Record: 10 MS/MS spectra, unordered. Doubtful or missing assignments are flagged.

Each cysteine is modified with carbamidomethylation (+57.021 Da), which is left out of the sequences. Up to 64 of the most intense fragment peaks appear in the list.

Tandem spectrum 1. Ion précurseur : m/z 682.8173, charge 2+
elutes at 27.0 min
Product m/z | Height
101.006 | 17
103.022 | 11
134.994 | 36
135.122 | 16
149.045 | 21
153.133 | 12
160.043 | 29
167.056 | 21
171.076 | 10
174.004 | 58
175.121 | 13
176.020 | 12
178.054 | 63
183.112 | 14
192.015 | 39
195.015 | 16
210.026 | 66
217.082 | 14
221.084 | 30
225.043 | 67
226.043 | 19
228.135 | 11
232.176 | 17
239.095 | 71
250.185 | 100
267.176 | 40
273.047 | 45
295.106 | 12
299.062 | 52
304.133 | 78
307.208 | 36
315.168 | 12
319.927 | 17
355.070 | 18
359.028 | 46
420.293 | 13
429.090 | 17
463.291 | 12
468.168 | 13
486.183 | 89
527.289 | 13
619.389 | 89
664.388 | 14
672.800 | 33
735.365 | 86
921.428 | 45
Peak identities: 153.133 y1 +K[Label:13C(6)] | 250.185 y2 +P | 735.365 y7 | 921.428 y9 +GE | 228.135 b3 +GAV | 315.168 b4 +S | 135.122 y1-18 | 232.176 y2-18
Assignment: GAVSEGEPDTGDPK[Label:13C(6)]
Certainty: 90%

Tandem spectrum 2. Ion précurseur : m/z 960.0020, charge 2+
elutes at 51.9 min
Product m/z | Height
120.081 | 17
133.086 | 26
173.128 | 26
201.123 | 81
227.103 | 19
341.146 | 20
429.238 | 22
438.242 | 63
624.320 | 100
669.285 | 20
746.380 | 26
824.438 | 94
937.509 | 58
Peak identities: 438.242 y4 | 624.320 y5 +W | 824.438 y7 +SI | 201.123 b2 +VT | 429.238 b4 +ID | 173.128 a2 | 227.103 internal-PE | 341.146 internal-PEN
Assignment: VTIDPENNVISIWNNGK[Label:13C(6)]
Certainty: 90%

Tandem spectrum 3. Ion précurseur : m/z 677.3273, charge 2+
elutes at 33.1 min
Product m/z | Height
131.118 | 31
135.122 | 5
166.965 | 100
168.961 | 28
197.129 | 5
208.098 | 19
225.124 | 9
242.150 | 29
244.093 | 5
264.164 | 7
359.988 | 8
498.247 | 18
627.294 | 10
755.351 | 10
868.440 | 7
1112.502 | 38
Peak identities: 498.247 y4 | 627.294 y5 +E | 755.351 y6 +Q | 868.440 y7 +L | 1112.502 y9 +DE | 242.150 b2 +LQ | 135.122 y1-18 | 264.164 y2-18 | 225.124 b2-17
Assignment: LQDELQESEEK[Label:13C(6)]
Certainty: 99%

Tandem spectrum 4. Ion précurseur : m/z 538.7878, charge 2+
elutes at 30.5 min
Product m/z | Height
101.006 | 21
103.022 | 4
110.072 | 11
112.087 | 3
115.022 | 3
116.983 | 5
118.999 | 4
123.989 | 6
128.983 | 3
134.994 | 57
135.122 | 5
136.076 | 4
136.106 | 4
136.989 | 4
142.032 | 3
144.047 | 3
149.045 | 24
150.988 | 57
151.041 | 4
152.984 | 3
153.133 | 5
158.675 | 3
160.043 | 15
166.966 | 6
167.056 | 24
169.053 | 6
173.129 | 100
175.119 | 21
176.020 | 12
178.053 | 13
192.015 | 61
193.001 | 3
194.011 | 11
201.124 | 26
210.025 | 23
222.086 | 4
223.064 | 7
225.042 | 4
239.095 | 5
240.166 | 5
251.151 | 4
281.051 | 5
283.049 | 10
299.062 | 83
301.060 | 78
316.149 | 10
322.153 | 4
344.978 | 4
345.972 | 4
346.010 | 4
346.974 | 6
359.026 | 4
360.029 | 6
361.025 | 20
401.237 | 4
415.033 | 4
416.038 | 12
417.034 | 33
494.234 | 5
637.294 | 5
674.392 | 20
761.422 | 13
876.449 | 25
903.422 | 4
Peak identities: 153.133 y1 +K[Label:13C(6)] | 240.166 y2 +S | 674.392 y6 | 761.422 y7 +S | 876.449 y8 +D | 201.124 b2 +SL | 316.149 b3 +D | 135.122 y1-18 | 136.106 y1-17 | 173.129 a2 | 322.153 internal-PSH | 110.072 immonium H
Assignment: SLDSPSHISK[Label:13C(6)]
Certainty: 60%
Alternatives: anything else, probability 40%

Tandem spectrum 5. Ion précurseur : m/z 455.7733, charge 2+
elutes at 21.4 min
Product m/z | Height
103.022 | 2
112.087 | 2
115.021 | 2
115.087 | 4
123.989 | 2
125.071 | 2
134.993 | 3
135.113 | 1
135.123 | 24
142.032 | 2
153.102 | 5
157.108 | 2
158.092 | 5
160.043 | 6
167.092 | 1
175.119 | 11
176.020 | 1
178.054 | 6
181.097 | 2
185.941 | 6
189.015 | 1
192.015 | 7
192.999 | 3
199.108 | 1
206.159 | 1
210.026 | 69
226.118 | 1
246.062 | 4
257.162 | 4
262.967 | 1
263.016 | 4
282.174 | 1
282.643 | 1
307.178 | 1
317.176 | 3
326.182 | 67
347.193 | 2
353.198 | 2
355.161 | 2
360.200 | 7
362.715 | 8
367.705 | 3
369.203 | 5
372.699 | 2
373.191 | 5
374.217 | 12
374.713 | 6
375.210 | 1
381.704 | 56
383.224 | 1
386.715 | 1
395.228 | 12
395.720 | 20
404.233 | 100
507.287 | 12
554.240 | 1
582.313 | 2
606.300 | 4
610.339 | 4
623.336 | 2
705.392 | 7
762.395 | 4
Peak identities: no ion series assigned
Assignment: unidentified

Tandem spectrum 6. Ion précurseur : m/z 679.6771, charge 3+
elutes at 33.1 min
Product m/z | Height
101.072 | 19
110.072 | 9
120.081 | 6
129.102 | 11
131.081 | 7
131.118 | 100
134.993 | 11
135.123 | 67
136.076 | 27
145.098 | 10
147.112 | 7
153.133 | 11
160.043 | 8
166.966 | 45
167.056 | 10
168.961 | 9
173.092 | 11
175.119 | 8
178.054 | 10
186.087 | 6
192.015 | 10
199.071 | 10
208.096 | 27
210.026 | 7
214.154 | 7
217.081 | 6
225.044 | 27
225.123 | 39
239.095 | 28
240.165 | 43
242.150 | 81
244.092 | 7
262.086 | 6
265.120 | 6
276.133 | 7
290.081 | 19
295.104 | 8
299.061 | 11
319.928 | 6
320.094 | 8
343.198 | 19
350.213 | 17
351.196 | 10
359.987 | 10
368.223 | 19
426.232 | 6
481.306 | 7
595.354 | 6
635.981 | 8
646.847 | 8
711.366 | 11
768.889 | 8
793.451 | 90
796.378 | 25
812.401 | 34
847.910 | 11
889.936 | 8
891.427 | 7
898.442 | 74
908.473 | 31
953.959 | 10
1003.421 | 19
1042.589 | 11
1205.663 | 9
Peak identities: 153.133 y1 +K[Label:13C(6)] | 240.165 y2 +S | 368.223 y3 +Q | 481.306 y4 +I | 595.354 y5 +N | 793.451 y7 +PT | 908.473 y8 +D | 1042.589 y9 +K[Label:13C(6)] | 1205.663 y10 +Y | 646.847 y11^2 +S | 711.366 y12^2 +E | 768.889 y13^2 +D | 812.401 y14^2 +S | 847.910 y15^2 +A | 898.442 y16^2 +T | 242.150 b2 +LQ | 343.198 b3 +T | 135.123 y1-18 | 350.213 y3-18 | 351.196 y3-17 | 889.936 y16-17^2 | 953.959 y17-17^2 | 225.123 b2-17 | 214.154 a2 | 145.098 internal-TA-28 | 173.092 internal-TA | 199.071 internal-ES-18 | 217.081 internal-ES | 426.232 internal-PTNI | 101.072 immonium Q | 136.076 immonium Y
Assignment: LQTASDESYK[Label:13C(6)]DPTNIQSK[Label:13C(6)]
Certainty: 99%

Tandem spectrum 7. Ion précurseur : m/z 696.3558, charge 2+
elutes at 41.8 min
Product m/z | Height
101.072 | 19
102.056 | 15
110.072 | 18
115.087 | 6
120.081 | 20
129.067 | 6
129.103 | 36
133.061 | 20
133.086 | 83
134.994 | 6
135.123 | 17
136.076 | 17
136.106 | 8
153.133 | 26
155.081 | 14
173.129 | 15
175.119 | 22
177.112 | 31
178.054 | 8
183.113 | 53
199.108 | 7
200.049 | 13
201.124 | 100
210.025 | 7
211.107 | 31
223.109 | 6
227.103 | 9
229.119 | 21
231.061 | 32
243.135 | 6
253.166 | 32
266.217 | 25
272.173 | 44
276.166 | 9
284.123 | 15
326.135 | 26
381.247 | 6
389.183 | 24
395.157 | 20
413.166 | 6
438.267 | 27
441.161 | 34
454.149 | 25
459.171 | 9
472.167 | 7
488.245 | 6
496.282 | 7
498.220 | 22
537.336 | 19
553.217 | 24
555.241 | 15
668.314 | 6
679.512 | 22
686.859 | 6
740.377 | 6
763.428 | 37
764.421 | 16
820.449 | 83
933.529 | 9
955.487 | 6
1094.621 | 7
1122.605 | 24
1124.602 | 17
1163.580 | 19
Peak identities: 153.133 y1 +K[Label:13C(6)] | 266.217 y2 +I | 381.247 y3 +D | 438.267 y4 +G | 537.336 y5 +V | 763.428 y7 +PE | 820.449 y8 +G | 933.529 y9 +L | 1163.580 y11 +DD | 229.119 b2 +EV | 459.171 b4 +DD | 135.123 y1-18 | 136.106 y1-17 | 211.107 b2-18 | 326.135 b3-18 | 441.161 b4-18 | 102.056 a1 | 201.124 a2 | 284.123 internal-GPE | 498.220 internal-PEVGD
Assignment: EVDDLGPEVGDIK[Label:13C(6)]
Certainty: 99%

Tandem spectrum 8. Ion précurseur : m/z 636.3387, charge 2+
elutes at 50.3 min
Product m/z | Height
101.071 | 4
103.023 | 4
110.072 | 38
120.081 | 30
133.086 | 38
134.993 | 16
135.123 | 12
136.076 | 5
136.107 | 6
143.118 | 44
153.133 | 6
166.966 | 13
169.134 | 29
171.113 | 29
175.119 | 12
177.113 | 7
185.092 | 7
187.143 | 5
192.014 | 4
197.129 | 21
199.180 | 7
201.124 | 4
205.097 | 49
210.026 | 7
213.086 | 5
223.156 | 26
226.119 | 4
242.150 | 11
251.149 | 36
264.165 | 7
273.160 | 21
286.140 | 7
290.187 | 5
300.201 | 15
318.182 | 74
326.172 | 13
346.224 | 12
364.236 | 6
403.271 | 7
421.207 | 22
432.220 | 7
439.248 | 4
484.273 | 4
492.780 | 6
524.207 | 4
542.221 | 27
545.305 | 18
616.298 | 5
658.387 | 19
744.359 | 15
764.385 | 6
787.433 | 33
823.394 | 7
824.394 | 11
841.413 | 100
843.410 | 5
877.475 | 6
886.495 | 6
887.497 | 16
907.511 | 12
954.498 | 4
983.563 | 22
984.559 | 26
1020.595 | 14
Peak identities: 153.133 y1 +K[Label:13C(6)] | 300.201 y2 +F | 616.298 y5 +SND | 744.359 y7 +GA | 841.413 y8 +P | 421.207 y8^2 | 954.498 y9 +L | 205.097 b2 +FG | 318.182 b3 +L | 135.123 y1-18 | 136.107 y1-17 | 824.394 y8-17 | 290.187 a3 | 226.119 internal-PGA | 542.221 internal-PGASND | 120.081 immonium F
Assignment: FGLLPGASNDFK[Label:13C(6)]
Certainty: 99%

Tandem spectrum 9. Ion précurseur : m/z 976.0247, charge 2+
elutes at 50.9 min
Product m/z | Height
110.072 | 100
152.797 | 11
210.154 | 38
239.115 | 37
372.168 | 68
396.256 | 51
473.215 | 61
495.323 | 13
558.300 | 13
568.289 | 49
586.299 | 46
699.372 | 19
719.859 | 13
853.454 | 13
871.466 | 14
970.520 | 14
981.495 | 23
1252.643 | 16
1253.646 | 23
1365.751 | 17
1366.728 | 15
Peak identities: 210.154 y2 +GK[Label:13C(6)] | 396.256 y4 +SV | 495.323 y5 +V | 981.495 y9 | 1252.643 y12 +TAV | 1365.751 y13 +I | 372.168 b3 +YAH | 473.215 b4 +T | 586.299 b5 +L | 699.372 b6 +I | 871.466 b8 +TA | 970.520 b9 +V | 568.289 b5-18 | 853.454 b8-18 | 719.859 b13-18^2 | 558.300 a5 | 239.115 internal-HT | 110.072 immonium H | 1253.646 y12 isotope
Assignment: YAHTLITAVHDSFVSVGK[Label:13C(6)]
Certainty: 99%

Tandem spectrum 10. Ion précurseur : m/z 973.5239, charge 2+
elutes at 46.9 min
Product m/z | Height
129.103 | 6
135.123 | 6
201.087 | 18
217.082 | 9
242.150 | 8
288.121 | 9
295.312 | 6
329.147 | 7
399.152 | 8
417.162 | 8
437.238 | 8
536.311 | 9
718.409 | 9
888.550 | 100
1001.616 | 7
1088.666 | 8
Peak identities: 888.550 y8 | 1088.666 y10 +SL | 217.082 b2 +SE | 288.121 b3 +A | 417.162 b4 +E | 135.123 y1-18 | 399.152 b4-18 | 201.087 internal-EA | 242.150 internal-LQ | 329.147 internal-QEA | 437.238 internal-LPPE | 536.311 internal-PPEIV
Assignment: SEAELQEASLPPEIVTVK[Label:13C(6)]
Certainty: 90%

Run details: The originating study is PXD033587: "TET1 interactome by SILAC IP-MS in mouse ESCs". The sample is from Mus musculus. The study asks whether TET1 has catalytic activity-independent functions at bivalent genes in mouse embryonic stem cells by mapping its protein interactome. FLAG-tagged TET1 immunoprecipitates were compared with empty-vector immunoprecipitates by SILAC, in two label-swapped biological replicates. Conditions of this sample: material: embryonic stem cells; silac mix: Tet1 FLAG IP (light) vs empty vector IP (heavy). The digestion used trypsin. Precursors were fragmented using HCD; instrument: LTQ Orbitrap Velos.